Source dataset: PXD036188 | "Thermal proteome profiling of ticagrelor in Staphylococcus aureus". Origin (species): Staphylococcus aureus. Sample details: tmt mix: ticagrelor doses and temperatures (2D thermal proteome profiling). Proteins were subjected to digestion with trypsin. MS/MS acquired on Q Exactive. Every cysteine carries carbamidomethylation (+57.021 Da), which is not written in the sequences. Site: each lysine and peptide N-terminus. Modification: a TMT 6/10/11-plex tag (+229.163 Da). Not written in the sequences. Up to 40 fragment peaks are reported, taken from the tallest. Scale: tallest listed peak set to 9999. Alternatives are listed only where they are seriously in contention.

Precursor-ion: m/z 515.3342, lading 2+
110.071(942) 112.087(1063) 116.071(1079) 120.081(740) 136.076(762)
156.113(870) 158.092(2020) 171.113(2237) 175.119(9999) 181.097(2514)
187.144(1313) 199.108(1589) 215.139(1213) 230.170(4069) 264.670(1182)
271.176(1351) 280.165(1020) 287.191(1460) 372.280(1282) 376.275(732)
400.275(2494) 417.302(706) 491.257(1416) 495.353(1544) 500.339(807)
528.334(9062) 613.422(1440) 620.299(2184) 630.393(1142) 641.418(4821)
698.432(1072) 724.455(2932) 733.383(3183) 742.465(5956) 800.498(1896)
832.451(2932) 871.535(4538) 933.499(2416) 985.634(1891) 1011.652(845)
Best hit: GIQITLR - 0.99
Modified residues: only the fixed ones
Elemental formula: C43[13C]4H85N12[15N]O12
Calculated monoisotopic mass: 1028.6545 Da
Cleavages seen: 6 of 6
Observed mass: 1028.654 Da
Order not fixed by the main ion series: none
Matched peaks:
112.087 → Imm-R-NH3
158.092 → y1-NH3
175.119 → y1
187.144 → int. IT-CO
215.139 → int. IT
230.170 → cleaved tag
271.176 → y2-NH3
287.191 → b1
372.280 → a2
400.275 → b2
500.339 → a3
528.334 → b3
613.422 → a4
630.393 → y5
641.418 → b4
724.455 → b5-H2O
742.465 → b5